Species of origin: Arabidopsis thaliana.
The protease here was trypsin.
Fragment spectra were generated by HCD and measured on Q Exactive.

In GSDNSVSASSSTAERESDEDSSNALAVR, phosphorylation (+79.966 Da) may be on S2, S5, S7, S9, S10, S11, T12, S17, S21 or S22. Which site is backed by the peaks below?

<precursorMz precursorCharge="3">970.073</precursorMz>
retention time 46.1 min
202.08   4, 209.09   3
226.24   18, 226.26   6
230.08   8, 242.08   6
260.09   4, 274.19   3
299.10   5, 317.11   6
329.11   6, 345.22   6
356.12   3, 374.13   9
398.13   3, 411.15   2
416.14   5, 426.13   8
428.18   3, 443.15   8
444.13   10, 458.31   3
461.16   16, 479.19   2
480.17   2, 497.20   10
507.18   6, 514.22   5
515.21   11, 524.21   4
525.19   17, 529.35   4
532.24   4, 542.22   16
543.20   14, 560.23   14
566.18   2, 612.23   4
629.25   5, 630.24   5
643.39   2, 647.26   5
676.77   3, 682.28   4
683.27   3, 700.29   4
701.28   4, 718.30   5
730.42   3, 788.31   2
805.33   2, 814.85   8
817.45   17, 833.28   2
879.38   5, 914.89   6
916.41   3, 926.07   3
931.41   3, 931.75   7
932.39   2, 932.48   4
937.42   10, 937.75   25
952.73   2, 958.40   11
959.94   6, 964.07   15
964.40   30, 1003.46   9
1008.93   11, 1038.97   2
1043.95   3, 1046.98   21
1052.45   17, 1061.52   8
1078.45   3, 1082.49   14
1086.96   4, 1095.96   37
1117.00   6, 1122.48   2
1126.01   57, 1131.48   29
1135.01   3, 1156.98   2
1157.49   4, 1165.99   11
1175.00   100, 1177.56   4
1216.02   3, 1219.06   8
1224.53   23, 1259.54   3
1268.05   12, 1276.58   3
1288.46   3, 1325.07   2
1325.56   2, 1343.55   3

S17 bears the modification, and the peptide is GSDNSVSASSSTAERES(ph)DEDSSNALAVR. Agreement with y8 at 817.45, y9 at 932.48 and y10 at 1061.52 is found for S17 but not for S21. There is a fit between y14++ at 814.85, y15++ at 879.38 and y16++ at 914.89 and S17, and none between y14++ at 814.85, y15++ at 879.38 and y16++ at 914.89 and T12. S17 accounts for y8 at 817.45, y9 at 932.48 and y10 at 1061.52, which S22 cannot do.

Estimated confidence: 99%
Peak annotations: internal-NS at 202.08; internal-DN at 230.08; b3-H2O at 242.08; b3 at 260.09; y2 at 274.19; internal-SDN-H2O at 299.10; internal-SDN at 317.11; y3 at 345.22; b4-H2O at 356.12; b4 at 374.13; b5-H2O at 443.15; b5-NH3 at 444.13; y4 at 458.31; b5 at 461.16; y5 at 529.35; a6 at 532.24; b6-H2O at 542.22; b6-NH3 at 543.20; b6 at 560.23; b7-H2O at 629.25; b7-NH3 at 630.24; y6 at 643.39; b7 at 647.26; b8-H2O at 700.29; b8-NH3 at 701.28; b8 at 718.30; y7 at 730.42; b9-NH3 at 788.31; b9 at 805.33; y14++ at 814.85; y8 at 817.45; y15++ at 879.38; y16++ at 914.89; y9 at 932.48; precursor-H3PO4+++ at 937.42; precursor-H3PO4+++ isotope at 937.75; y18-H3PO4++ at 959.94; precursor-H2O+++ at 964.07; precursor-NH3+++ at 964.40; y19-H3PO4++ at 1003.46; y18++ at 1008.93; y20-H3PO4++ at 1046.98; y19++ at 1052.45; y10 at 1061.52; y21-H3PO4++ at 1082.49; y20-H2O++ at 1086.96; y20++ at 1095.96; y21-H2O++ at 1122.48; y22-H3PO4++ at 1126.01; y21++ at 1131.48; y22-H2O++ at 1165.99; y22++ at 1175.00; y23-NH3++ at 1216.02; y24-H3PO4++ at 1219.06; y23++ at 1224.53; y24-NH3++ at 1259.54; y24++ at 1268.05; y25++ at 1325.07; y12 at 1343.55